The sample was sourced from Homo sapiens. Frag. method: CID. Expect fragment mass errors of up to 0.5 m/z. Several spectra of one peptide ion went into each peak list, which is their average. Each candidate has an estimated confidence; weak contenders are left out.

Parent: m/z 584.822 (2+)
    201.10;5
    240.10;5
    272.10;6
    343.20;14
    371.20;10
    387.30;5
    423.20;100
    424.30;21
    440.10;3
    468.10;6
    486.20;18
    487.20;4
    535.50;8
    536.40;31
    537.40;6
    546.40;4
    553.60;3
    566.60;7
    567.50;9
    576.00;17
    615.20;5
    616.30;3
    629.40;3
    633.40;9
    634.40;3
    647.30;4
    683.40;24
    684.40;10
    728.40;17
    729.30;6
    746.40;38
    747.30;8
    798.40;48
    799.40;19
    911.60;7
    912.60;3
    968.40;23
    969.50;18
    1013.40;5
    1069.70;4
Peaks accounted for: 423.20 [y4] | 536.40 [y5 +I] | 683.40 [y6 +F] | 798.40 [y7 +D] | 911.60 [y8 +L] | 968.40 [y9 +G] | 1069.70 [y10 +T] | 535.50 [y10++] | 201.10 [b2 +VT] | 371.20 [b4 +GL] | 486.20 [b5 +D] | 633.40 [b6 +F] | 746.40 [b7 +I] | 240.10 [b3-H2O] | 468.10 [b5-H2O] | 615.20 [b6-H2O] | 728.40 [b7-H2O] | 343.20 [a4] | 576.00 [parent-H2O++] | 424.30 [y4 M+1] | 487.20 [b5 M+1] | 537.40 [y5 M+1] | 634.40 [b6 M+1] | 684.40 [y6 M+1] | 729.30 [b7-H2O M+1] | 747.30 [b7 M+1] | 799.40 [y7 M+1] | 912.60 [y8 M+1] | 969.50 [y9 M+1]
Ranking:
1. VTGLDFIPGLH, almost certain
PTMs: none
Elemental formula: C55H85N13O15
Bond coverage: 7 of 10
Species: Homo sapiens